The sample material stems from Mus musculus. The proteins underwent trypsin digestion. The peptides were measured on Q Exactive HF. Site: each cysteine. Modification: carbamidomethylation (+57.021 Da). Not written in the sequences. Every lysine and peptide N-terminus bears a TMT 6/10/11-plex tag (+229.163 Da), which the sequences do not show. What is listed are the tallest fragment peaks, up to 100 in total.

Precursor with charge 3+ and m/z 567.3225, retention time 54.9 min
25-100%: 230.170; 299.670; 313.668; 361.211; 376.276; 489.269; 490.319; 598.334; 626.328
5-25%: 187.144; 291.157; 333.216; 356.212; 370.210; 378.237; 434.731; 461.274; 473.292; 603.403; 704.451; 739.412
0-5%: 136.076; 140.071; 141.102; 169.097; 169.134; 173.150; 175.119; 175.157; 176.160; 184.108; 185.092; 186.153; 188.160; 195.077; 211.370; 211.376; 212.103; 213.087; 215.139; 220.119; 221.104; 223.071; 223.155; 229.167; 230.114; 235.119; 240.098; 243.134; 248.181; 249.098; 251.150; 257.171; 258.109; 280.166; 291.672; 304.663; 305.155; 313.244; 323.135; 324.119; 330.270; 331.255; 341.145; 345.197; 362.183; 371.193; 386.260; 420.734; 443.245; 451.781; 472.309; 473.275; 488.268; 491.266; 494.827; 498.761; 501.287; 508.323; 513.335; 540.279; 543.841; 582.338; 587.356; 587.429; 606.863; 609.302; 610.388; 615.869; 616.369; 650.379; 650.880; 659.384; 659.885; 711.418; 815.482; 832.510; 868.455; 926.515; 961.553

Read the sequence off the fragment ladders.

With m/z 567.3225 and charge 3+, the precursor has a neutral mass of 1698.946 Da.

y ladder, read from the C-terminal end, beginning with water plus a proton (19.018):
y1 376.276: +357.258 = K(+229.16)
y2 490.319: +114.043 = N
y3 603.403: +113.084 = L/I
y4 704.451: +101.048 = T
y5 832.510: +128.059 = Q
y6 961.553: +129.043 = E
Delta (MH+ - last y): 738.40 = a gap that this step does not resolve

b series | from N-terminus | start H+ (1.007):
b1 361.211: +360.204 = M with the terminal +229.16
b2 489.269: +128.058 = Q
b3 626.328: +137.059 = H
b4 739.412: +113.084 = L/I
b5 868.455: +129.043 = E

The spectrum is assigned to MQHLEQTLNK, calculated mass 1698.949 Da. The steps do not tell L from I, so the letters chosen there are not shown by the ladders.

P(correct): 99%
Marked peaks:
489.269 b2
230.170 intact tag
626.328 b3
313.668 b3(2+)
490.319 y2
376.276 y1
361.211 b1
598.334 a3
461.274 a2
603.403 y3
704.451 y4
434.731 b5(2+)
473.292 y2-17
333.216 a1
370.210 b4(2+)
739.412 b4
187.144 int(TL-28)
868.455 b5
815.482 y5-17
212.103 int(QT-18)
215.139 int(TL)
240.098 int(EQ-18)
832.510 y5
243.134 int(LE)
961.553 y6
258.109 int(EQ)
711.418 a4
498.761 b6(2+)
540.279 b7-18(2+)
251.150 int(HL)
305.155 b3-17(2+)
223.155 int(HL-28)
230.114 int(QT)
609.302 b3-17
371.193 int(LEQ)
304.663 b3-18(2+)
472.309 y2-18